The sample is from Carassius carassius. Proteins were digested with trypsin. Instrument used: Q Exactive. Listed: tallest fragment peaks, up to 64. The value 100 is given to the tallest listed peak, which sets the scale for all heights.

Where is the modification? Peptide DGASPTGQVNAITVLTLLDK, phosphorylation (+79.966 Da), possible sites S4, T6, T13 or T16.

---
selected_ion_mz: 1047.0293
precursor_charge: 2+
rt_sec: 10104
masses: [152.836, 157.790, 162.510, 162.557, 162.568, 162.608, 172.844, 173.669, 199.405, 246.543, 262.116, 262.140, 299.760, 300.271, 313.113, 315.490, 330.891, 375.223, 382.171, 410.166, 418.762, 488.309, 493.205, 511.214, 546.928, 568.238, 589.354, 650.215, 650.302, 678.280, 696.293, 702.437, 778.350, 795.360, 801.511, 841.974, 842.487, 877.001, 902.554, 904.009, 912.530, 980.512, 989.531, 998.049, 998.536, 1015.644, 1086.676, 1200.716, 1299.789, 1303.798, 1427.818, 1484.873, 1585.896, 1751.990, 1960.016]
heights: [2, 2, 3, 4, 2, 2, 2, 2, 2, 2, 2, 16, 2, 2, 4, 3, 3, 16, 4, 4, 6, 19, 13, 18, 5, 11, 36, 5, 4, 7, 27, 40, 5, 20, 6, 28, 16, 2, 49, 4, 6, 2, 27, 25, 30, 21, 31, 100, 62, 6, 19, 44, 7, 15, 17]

It sits on S4: DGAS[Phospho]PTGQVNAITVLTLLDK. It is S4, and not T6, that fits y16^2 at 841.974 and y15 at 1585.896. Fits S4, not T13: y8 at 902.554, y11 at 1200.716 and y12 at 1299.789. The modification must be on S4, not on T16, to fit y8 at 902.554, y11 at 1200.716 and y12 at 1299.789.

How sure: firm, 99%
Ion assignments:
262.140: y2
313.113: b4-H3PO4
375.223: y3
410.166: b5-H3PO4
488.309: y4
511.214: b6-H3PO4
568.238: b7-H3PO4
589.354: y5
696.293: b8-H3PO4
702.437: y6
795.360: b9-H3PO4
801.511: y7
841.974: y16^2
902.554: y8
980.512: y19-H2O^2
989.531: y19^2
998.049: prec-H3PO4^2
1015.644: y9
1086.676: y10
1200.716: y11
1299.789: y12
1484.873: y14
1585.896: y15
1751.990: y17-H3PO4
1960.016: y19-H2O